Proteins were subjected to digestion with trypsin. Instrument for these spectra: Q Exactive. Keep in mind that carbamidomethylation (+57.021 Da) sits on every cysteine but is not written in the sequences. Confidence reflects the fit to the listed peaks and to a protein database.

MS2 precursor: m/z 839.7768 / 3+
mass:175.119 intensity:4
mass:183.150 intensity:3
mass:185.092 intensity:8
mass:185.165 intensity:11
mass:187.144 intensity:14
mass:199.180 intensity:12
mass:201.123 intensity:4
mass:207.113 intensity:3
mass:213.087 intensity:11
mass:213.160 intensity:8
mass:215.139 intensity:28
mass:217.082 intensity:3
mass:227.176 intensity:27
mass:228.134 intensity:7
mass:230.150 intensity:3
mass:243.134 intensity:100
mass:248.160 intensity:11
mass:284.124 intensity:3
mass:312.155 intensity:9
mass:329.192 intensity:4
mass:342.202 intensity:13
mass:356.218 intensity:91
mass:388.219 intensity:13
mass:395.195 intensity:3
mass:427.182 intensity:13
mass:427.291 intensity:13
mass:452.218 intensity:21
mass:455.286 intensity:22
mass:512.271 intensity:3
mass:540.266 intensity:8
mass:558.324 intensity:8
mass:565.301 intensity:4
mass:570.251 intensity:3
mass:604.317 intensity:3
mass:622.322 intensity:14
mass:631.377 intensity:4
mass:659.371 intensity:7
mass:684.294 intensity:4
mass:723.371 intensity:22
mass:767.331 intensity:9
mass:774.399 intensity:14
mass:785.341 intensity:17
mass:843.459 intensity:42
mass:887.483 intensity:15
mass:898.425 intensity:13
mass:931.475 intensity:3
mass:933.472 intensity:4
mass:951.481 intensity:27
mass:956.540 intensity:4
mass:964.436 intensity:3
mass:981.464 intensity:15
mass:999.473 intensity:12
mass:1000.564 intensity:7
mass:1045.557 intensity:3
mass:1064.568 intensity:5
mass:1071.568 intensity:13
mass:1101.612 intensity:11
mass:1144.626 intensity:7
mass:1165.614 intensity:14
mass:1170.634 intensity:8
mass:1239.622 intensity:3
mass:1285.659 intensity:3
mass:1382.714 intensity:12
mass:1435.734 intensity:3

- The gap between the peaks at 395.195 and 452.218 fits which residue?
  The difference is 57.023, which corresponds to glycine (G), residue mass 57.021.

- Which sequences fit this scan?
  IELVPNKDDNTLTILDTGIGM[+15.9949]TK
ID confidence: firm

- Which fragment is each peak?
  {"243.134": "b2", "356.218": "b3", "215.139": "a2", "227.176": "IL internal", "951.481": "y9", "723.371": "y7", "455.286": "b4", "452.218": "y4", "887.483": "y9-CH4SO", "622.322": "y6", "774.399": "y8-CH4SO", "1165.614": "y11", "427.291": "a4", "388.219": "y4-CH4SO", "342.202": "ELV internal", "199.180": "IL-CO internal", "1101.612": "y11-CH4SO", "185.165": "LV-CO internal", "248.160": "y2", "213.160": "LV internal", "558.324": "y6-CH4SO", "1000.564": "y10-CH4SO", "659.371": "y7-CH4SO", "228.134": "GIG internal", "1064.568": "y10", "565.301": "y5", "684.294": "PNKDDN internal", "933.472": "y9-H2O", "1239.622": "b11", "395.195": "y3", "570.251": "PNKDD internal", "230.150": "y2-H2O", "1435.734": "b13-H2O", "217.082": "DT internal", "604.317": "y6-H2O"}